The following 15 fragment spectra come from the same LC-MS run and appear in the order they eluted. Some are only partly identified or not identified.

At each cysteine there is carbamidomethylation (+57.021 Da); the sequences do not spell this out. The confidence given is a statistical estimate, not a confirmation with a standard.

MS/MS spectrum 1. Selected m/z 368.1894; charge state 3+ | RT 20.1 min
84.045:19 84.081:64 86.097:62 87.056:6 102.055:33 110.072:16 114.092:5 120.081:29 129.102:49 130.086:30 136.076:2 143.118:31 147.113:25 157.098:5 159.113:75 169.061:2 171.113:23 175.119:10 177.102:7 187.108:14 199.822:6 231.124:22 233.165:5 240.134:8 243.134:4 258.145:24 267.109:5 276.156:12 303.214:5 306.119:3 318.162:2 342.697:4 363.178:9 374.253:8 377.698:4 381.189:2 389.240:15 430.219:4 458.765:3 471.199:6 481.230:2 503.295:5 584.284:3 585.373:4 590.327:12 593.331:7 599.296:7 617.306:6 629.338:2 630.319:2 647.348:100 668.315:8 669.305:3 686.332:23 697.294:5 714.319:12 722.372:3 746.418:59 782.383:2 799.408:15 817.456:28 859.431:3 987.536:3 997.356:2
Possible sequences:
  N[Deamidated]KHEGFIEK (very high, 98%)
Cleavages seen: 7 of 8
Peak labels: 147.11 (y1), 276.16 (y2), 389.24 (y3), 593.33 (y5), 722.37 (y6), 859.43 (y7), 430.22 (y7 2+), 987.54 (y8), 381.19 (b3), 714.32 (b6), 129.10 (y1-H2O), 130.09 (y1-NH3), 258.15 (y2-H2O), 363.18 (b3-H2O), 697.29 (b6-NH3), 471.20 (int(HEGF)), 84.05 (imm. E-H2O), 84.08 (imm. K-NH3), 86.10 (imm. L/I), 102.06 (imm. E), 110.07 (imm. H), 120.08 (imm. F)

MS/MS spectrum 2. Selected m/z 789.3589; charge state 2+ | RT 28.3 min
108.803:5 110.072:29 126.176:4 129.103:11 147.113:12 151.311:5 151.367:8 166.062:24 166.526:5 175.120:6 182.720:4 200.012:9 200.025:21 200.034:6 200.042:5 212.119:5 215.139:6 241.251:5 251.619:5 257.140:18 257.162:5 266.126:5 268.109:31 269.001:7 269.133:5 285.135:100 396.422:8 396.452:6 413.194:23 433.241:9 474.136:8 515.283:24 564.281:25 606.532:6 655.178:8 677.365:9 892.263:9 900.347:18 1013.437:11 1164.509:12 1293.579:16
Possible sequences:
  FHQDQDEIMGTQK selected as M+1 (very high, 99%)
Cleavages seen: 6 of 12
From protein: DNA 3'-5' helicase (FUT82_11585, A0A0B7H1B7)
Peak labels: 147.11 (y1), 433.24 (y4), 564.28 (y5), 677.37 (y6), 285.14 (b2), 413.19 (b3), 900.35 (b7), 1013.44 (b8), 129.10 (y1-H2O), 257.16 (y2-H2O), 257.14 (a2), 266.13 (int(HQ)), 110.07 (imm. H)

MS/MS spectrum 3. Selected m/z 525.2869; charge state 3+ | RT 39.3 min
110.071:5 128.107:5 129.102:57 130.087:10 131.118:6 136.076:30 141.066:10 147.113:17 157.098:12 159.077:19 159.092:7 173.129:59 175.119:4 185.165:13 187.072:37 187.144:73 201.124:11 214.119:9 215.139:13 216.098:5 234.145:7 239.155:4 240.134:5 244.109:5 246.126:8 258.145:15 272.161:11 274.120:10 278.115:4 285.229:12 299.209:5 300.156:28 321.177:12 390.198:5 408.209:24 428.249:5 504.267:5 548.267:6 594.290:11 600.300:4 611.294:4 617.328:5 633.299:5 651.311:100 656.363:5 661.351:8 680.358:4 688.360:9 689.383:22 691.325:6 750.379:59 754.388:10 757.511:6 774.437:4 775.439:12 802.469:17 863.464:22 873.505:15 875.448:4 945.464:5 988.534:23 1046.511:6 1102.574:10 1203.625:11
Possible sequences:
  TLGVTNN[Deamidated]AIGKDIEK (high, 95%)
Cleavages seen: 10 of 14
From protein: Flagellin (flaB, A0A0B7GSK7)
Peak labels: 147.11 (y1), 504.27 (y4), 689.38 (y6), 802.47 (y7), 873.51 (y8), 988.53 (y9), 1102.57 (y10), 1203.63 (y11), 680.36 (y13 2+), 215.14 (b2), 272.16 (b3), 129.10 (y1-H2O), 130.09 (y1-NH3), 258.15 (y2-H2O), 428.25 (y8-H2O 2+), 187.14 (a2), 299.21 (int(IGK)), 300.16 (int(N[Deamidated]AI))

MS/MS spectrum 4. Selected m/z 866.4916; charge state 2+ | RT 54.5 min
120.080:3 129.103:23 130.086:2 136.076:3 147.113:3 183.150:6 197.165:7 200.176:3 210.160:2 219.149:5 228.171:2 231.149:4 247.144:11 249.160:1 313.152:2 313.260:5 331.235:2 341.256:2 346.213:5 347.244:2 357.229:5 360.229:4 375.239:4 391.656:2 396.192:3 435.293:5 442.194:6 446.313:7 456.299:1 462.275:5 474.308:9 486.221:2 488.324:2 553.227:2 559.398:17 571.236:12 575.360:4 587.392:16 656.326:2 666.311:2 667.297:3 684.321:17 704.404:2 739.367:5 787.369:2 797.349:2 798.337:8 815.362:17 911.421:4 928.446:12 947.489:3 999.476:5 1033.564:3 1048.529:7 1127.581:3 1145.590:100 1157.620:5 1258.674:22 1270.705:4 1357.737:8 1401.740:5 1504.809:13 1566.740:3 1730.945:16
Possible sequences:
  KVFVLKPEEFDPRK (very low, 35%)
Peak labels: 147.11 (y1), 1145.59 (y9), 1258.67 (y10), 1357.74 (y11), 1504.81 (y12), 228.17 (b2), 375.24 (b3), 474.31 (b4), 587.39 (b5), 129.10 (y1-H2O), 130.09 (y1-NH3), 1127.58 (y9-H2O), 210.16 (b2-H2O), 357.23 (b3-H2O), 456.30 (b4-H2O), 200.18 (a2), 347.24 (a3), 446.31 (a4), 559.40 (a5), 219.15 (int(VF-CO)), 247.14 (int(VF)), 341.26 (int(VLK)), 346.21 (int(VFV)), 360.23 (int(FVL)), 488.32 (int(FVLK)), 120.08 (imm. F)

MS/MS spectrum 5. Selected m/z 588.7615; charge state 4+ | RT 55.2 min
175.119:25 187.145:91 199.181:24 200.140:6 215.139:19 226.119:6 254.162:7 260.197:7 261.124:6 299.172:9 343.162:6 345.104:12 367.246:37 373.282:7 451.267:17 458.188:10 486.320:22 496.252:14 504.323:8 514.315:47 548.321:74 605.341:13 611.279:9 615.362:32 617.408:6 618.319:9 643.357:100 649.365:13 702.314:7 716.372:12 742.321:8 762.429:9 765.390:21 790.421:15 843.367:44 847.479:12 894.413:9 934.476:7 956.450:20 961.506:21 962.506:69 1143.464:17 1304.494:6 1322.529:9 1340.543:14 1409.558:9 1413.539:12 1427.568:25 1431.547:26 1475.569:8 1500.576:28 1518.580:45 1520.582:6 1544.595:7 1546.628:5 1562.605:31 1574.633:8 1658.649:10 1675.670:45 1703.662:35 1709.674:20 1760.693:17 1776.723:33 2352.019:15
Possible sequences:
  RPLFEFSGACPGCGETPYIR with a calcium ion in place of two protons (+37.947 Da); the site is not settled (high, 90%)
Peak labels: 175.12 (y1), 451.27 (y3), 548.32 (y4), 649.37 (y5), 1475.57 (y13), 1562.61 (y14), 1709.67 (y15), 254.16 (b2), 367.25 (b3), 514.32 (b4), 643.36 (b5), 790.42 (b6), 934.48 (b8), 1703.66 (b15), 1544.60 (y14-H2O), 486.32 (a4), 615.36 (a5), 762.43 (a6), 1675.67 (a15), 2352.02 (precursor)

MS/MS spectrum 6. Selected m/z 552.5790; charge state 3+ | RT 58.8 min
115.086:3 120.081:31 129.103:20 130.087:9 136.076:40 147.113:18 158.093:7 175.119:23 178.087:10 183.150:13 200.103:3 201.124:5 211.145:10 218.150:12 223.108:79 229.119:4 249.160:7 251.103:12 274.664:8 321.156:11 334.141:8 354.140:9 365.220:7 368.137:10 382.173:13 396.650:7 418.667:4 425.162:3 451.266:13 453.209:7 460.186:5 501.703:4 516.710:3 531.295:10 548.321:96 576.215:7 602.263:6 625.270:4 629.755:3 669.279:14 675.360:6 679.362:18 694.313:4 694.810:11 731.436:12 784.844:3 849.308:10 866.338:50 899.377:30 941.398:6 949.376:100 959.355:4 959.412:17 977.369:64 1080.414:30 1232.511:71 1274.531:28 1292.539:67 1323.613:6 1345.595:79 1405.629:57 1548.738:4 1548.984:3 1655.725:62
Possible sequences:
  SYIGFEGGQMPLYR + a calcium ion in place of two protons (+37.947 Da) (site open) (high, 90%)
From protein: Large ribosomal subunit protein uL15 (rplO, A0A0B7GXM8)
Peak labels: 175.12 (y1), 451.27 (y3), 548.32 (y4), 274.66 (y4 2+), 679.36 (y5), 1292.54 (y11), 1405.63 (y12), 784.84 (y13 2+), 251.10 (b2), 849.31 (b8), 977.37 (b9), 158.09 (y1-NH3), 321.16 (y2-NH3), 531.30 (y4-NH3), 1274.53 (y11-H2O), 694.31 (y12-H2O 2+), 694.81 (y12-NH3 2+), 959.36 (b9-H2O), 223.11 (a2), 949.38 (a9), 1655.73 (precursor), 183.15 (int(PL-CO)), 211.15 (int(PL)), 120.08 (imm. F), 136.08 (imm. Y)

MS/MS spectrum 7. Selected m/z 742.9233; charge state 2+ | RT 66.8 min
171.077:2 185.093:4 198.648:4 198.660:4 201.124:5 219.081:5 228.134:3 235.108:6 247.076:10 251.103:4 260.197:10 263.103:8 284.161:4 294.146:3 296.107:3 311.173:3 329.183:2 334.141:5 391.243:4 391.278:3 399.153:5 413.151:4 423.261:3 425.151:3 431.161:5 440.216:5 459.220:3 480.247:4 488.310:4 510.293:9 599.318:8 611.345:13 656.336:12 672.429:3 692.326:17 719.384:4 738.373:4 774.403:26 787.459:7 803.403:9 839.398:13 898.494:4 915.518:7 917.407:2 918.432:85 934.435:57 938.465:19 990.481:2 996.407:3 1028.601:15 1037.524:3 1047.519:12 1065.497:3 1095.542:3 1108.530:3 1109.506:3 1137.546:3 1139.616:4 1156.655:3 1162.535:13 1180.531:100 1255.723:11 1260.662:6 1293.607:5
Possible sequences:
  QTVQLQN[Deamidated]AIDLLK (high, 90%)
Cleavages seen: 8 of 12
From protein: S46 family peptidase (FUT82_12200, A0A0B7GRI3)
Peak labels: 260.20 (y2), 488.31 (y4), 672.43 (y6), 787.46 (y7), 915.52 (y8), 1028.60 (y9), 1156.66 (y10), 1255.72 (y11), 329.18 (b3), 898.49 (y8-NH3), 311.17 (b3-H2O), 440.22 (b4-NH3), 1095.54 (b10-NH3)

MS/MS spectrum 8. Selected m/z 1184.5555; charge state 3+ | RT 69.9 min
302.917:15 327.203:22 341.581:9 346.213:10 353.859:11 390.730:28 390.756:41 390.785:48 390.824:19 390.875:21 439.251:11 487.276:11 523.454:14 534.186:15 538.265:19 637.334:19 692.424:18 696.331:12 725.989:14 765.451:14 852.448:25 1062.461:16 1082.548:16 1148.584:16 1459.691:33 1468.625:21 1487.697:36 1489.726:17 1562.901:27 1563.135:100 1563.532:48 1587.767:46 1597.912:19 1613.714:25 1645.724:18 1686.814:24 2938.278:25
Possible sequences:
  SIAEHVPIWDSEVCIQCGQCVMVCPHAVIR selected as M+1 (low, 50%)
  SIAEHVPIWDSEVCIQ[Deamidated]CGQCVMVCPHAVIR (very low, 5%)
Peak labels, assuming the first: 692.42 (y6), 852.45 (y7), 1082.55 (y9), 538.27 (b5), 637.33 (b6), 1148.58 (b10), 2938.28 (b25-H2O)

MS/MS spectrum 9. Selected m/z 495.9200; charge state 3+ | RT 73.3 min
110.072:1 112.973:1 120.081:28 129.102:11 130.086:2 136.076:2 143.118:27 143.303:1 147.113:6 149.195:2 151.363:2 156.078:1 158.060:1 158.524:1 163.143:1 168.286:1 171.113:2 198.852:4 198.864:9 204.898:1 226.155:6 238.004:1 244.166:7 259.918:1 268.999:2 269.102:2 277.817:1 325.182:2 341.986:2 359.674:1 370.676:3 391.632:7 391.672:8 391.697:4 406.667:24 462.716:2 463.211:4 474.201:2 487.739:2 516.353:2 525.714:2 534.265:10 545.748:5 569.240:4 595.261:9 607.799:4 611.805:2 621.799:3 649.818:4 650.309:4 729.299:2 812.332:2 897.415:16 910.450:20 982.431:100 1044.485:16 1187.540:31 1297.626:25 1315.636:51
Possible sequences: no peptide assigned

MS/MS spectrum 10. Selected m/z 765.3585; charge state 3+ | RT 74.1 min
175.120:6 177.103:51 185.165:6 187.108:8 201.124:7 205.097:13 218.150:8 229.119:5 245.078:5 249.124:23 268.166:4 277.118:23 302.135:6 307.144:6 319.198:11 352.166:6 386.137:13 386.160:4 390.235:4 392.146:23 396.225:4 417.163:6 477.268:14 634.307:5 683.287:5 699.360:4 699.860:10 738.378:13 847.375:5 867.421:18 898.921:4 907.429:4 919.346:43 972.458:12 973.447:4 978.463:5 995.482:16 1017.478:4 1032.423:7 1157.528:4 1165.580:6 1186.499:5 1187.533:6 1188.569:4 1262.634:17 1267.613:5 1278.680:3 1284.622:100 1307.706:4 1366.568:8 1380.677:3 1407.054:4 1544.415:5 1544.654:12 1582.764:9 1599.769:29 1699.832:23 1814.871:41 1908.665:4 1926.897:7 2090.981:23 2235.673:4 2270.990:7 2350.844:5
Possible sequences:
  GFFEDVSDLPGLQENFSATAK + a sodium ion in place of a proton (+21.982 Da) (site open) (high, 90%)
From protein: Probable sugar-binding periplasmic protein (FUT82_15225, A0A0B7GUY2)
Peak labels: 218.15 (y2), 319.20 (y3), 390.24 (y4), 477.27 (y5), 738.38 (y7), 867.42 (y8), 995.48 (y9), 1165.58 (y11), 1262.63 (y12), 1599.77 (y15), 907.43 (y17 2+), 205.10 (b2), 352.17 (b3), 919.35 (b8), 1032.42 (b9), 1186.50 (b11), 201.12 (y2-NH3), 187.11 (y4-NH3 2+), 978.46 (y9-NH3), 898.92 (y17-NH3 2+), 177.10 (a2), 268.17 (int(LPG)), 302.14 (int(DVS)), 392.15 (int(FED)), 396.23 (int(PGLQ))

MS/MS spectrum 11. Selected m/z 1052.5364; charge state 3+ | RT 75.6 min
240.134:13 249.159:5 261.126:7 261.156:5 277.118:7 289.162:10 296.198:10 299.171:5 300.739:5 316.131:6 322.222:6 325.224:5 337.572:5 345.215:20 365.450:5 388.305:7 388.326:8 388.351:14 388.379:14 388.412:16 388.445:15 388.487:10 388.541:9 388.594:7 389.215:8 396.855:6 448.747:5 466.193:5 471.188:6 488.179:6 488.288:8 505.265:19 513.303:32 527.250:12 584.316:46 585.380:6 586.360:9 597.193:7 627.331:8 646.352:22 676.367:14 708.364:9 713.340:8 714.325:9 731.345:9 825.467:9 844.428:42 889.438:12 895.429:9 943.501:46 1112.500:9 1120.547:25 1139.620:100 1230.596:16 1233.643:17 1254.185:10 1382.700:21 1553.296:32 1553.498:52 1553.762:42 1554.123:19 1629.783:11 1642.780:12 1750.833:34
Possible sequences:
  TLLNAAADSIHLTDEDLQLIDSEYPAPTK selected as M+1 (low, 60%)
Peak labels: 345.22 (y3), 676.37 (y6), 1120.55 (y10), 1233.64 (y11), 513.30 (b5)

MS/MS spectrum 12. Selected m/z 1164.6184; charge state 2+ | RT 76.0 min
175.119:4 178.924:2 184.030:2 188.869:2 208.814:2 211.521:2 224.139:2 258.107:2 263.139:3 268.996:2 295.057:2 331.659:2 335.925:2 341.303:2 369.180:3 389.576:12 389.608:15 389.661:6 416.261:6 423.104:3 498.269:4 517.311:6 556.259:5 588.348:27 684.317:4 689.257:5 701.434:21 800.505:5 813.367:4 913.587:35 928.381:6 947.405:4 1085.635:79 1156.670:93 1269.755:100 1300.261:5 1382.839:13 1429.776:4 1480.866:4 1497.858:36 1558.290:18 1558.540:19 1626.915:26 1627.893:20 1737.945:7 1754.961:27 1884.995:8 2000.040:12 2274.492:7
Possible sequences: unknown

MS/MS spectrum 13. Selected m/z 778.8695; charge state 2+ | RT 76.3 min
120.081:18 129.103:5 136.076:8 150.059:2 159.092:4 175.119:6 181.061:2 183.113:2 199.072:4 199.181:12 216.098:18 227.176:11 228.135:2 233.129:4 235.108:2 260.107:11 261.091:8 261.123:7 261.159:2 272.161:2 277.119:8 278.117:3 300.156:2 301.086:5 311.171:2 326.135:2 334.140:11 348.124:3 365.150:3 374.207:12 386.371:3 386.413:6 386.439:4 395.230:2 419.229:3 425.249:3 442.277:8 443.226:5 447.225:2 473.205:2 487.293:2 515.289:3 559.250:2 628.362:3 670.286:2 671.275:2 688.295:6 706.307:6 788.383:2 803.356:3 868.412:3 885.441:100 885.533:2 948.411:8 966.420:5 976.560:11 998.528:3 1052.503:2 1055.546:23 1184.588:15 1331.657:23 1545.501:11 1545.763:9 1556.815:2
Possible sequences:
  QVDFSEPYLISQM (very high, 98%)
Cleavages seen: 7 of 12
From protein: ABC transporter, substrate-binding protein, family 3 (TPHV1_150011, A0A0B7GR98)
Specificity: one end was not made by the enzyme
Peak labels: 150.06 (y1), 278.12 (y2), 365.15 (y3), 228.14 (b2), 706.31 (b6), 803.36 (b7), 966.42 (b8), 260.11 (y2-H2O), 261.09 (y2-NH3), 348.12 (y3-NH3), 326.14 (b3-NH3), 473.21 (b4-NH3), 559.25 (b5-H2O), 688.30 (b6-H2O), 948.41 (b8-H2O), 120.08 (imm. F), 136.08 (imm. Y)

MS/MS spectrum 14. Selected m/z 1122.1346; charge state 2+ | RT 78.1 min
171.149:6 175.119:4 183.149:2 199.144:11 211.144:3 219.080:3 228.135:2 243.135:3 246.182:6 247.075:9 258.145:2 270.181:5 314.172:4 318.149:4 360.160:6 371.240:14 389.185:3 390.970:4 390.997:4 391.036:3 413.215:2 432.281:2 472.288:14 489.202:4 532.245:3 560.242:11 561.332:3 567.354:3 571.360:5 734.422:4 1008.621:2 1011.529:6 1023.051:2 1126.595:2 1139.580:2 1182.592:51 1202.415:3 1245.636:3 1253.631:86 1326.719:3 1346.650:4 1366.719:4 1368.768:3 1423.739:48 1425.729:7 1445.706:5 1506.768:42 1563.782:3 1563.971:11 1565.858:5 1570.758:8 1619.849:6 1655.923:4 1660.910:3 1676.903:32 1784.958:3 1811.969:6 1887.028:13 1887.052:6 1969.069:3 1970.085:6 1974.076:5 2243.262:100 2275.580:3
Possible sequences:
  VVASPLPVEIVELNTVESVVK and a sodium ion in place of a proton (+21.982 Da), position not fixed by the fragments (low, 40%)
Peak labels: 246.18 (y2), 432.28 (y4), 561.33 (y5), 1139.58 (y10), 1676.90 (y15), 1887.05 (y17), 1974.08 (y18), 1023.05 (y19 2+), 199.14 (b2), 270.18 (b3), 567.35 (b6), 1368.77 (b13), 1811.97 (b17), 1565.86 (b15-H2O), 171.15 (a2), 2243.26 (precursor)

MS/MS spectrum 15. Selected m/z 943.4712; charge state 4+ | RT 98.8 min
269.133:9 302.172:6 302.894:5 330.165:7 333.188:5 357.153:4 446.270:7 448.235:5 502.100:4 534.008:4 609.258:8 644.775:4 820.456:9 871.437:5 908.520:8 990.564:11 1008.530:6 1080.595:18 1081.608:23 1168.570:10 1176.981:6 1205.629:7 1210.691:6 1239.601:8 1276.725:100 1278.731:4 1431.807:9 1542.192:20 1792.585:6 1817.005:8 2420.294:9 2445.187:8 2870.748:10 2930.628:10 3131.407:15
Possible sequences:
  ETAN[Deamidated]SCTIDAATAVSVFEAVVNNQPVTASYVLITGR selected as M+1 (very low, 20%)
  ETANSCTIDAATAVSVFEAVVN[Deamidated]NQPVTASYVLITGR selected as M+1 (very low, 20%)
  ETANSCTIDAATAVSVFEAVVNN[Deamidated]QPVTASYVLITGR selected as M+1 (very low, 15%)
Peak labels, assuming the first: 333.19 (y3), 446.27 (y4), 908.52 (y8), 1080.60 (y10), 1276.73 (y12), 330.17 (int(TID)), 357.15 (int(NNQ)), 1081.61 (y10 M+1)

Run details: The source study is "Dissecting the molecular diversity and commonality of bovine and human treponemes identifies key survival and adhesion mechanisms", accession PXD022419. Recorded for this sample: organism: Treponema phagedenis; material: cell pellet. Proteins were subjected to digestion with trypsin. Measured on Q Exactive.